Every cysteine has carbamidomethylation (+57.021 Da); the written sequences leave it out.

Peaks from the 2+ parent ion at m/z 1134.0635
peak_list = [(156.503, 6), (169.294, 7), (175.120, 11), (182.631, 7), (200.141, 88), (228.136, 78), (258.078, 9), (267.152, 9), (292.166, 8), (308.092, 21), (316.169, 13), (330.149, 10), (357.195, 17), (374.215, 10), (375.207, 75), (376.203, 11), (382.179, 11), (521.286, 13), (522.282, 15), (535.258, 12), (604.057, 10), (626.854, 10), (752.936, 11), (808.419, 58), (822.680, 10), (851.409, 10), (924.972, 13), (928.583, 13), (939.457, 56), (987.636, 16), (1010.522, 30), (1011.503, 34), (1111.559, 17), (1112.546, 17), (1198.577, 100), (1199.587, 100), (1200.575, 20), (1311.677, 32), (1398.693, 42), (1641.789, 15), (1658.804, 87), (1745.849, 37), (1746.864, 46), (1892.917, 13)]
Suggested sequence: NIFFSPYSISTAMGMVFAGAR (0.99)
PTMs: none
Precursor mass error: +9.2 ppm
Intensity explained: 79%
Backbone bonds with an ion: 13 of 20
Annotation: 175.120 = y1, 200.141 = a2, 228.136 = b2, 357.195 = b3-H2O, 374.215 = y4, 375.207 = b3, 382.179 = FFS internal, 521.286 = y5, 522.282 = b4, 808.419 = y8, 851.409 = b7-H2O, 939.457 = y9, 1011.503 = y19-H2O^2, 1111.559 = y11, 1198.577 = y12, 1199.587 = y12+i, 1311.677 = y13, 1398.693 = y14, 1641.789 = y16-NH3, 1658.804 = y16, 1745.849 = y17, 1746.864 = y17+i, 1892.917 = y18

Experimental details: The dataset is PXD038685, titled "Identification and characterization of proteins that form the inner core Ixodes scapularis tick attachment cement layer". The study's record names Ixodes scapularis and Oryctolagus cuniculus. Sample conditions: extract: urea protein extract, trypsin digest. Protease used: trypsin. The instrument used was Q Exactive HF.